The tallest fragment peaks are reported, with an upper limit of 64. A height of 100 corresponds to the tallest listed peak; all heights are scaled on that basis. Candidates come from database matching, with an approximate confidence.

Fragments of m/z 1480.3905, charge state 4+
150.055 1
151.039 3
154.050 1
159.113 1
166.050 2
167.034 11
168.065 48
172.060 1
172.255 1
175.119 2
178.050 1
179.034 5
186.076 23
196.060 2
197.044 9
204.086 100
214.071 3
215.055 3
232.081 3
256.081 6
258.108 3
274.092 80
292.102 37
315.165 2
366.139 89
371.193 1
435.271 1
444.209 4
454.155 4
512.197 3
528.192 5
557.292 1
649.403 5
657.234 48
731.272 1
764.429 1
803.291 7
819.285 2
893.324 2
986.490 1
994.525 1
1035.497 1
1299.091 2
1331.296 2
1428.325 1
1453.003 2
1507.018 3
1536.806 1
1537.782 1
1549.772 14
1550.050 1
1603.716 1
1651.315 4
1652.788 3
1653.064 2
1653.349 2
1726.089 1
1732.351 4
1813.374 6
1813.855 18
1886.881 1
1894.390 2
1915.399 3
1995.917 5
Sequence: SVQEIQATFFYFTPNKTEDTIFLR plus an N-glycan near 3023 Da; its composition is open 90%
Measured neutral mass: 5917.533 Da
Fragment annotation: a2 = 159.113, HexNAc-2H2O oxonium = 168.065, y1 = 175.119, HexNAc-H2O oxonium = 186.076, HexNAc oxonium = 204.086, int(QE) = 258.108, NeuAc-H2O oxonium = 274.092, NeuAc oxonium = 292.102, b3 = 315.165, HexHexNAc oxonium = 366.139, int(QEI) = 371.193, y3 = 435.271, b4 = 444.209, Hex2HexNAc oxonium = 528.192, b5 = 557.292, y5 = 649.403, HexHexNAcNeuAc oxonium = 657.234, y6 = 764.429, b9-H2O = 986.490, y8 = 994.525, Y1^2 = 1549.772, Y2^2 = 1651.315, Y3^2 = 1732.351, Y4^2 = 1813.374, Y5^2 = 1894.390

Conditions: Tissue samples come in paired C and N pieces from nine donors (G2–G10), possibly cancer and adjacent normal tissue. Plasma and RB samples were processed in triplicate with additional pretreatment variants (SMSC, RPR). Conditions of this sample: material: plasma. The protease used was trypsin. Fragmentation method: HCD.